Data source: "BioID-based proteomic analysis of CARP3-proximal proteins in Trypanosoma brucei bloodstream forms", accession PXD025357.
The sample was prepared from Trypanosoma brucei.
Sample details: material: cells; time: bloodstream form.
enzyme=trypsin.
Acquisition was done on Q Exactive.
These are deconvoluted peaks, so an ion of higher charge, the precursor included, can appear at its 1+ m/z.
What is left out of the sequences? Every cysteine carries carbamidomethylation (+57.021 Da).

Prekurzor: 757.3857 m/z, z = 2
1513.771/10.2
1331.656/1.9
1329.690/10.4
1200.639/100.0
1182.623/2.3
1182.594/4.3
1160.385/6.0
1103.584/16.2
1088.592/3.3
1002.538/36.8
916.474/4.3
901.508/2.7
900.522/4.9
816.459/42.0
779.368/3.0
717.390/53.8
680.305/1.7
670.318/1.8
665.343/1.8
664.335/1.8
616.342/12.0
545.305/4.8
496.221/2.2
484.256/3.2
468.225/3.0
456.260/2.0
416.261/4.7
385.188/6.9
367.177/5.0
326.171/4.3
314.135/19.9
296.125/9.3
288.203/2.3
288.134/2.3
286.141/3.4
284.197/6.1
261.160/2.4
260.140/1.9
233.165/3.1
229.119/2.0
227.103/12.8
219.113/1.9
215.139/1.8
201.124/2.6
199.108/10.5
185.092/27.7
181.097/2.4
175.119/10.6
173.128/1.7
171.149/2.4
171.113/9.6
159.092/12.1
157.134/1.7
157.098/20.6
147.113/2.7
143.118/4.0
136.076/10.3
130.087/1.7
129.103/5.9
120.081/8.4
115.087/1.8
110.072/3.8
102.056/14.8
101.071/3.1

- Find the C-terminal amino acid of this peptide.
  R, that is, arginine.

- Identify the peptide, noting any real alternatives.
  {"SPEPTWVTAEQLR": "very high"}

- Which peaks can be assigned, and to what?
  175.119  y1
288.203  y2
416.261  y3
545.305  y4
616.342  y5
717.390  y6
816.459  y7
1002.538  y8
1103.584  y9
1200.639  y10
1329.690  y11
665.343  y11^2
185.092  b2
314.135  b3
1182.623  y10-18
296.125  b3-18
680.305  b6-18
779.368  b7-18
157.098  a2
286.141  a3
1513.771  precursor
171.113  int. PT-28
173.128  int. VT-28
181.097  int. PT-18
199.108  int. PT
201.124  int. VT
227.103  int. PE
260.140  int. TW-28
288.134  int. TW
367.177  int. PTW-18
385.188  int. PTW
484.256  int. PTWV
101.071  immonium Q
102.056  immonium E
159.092  immonium W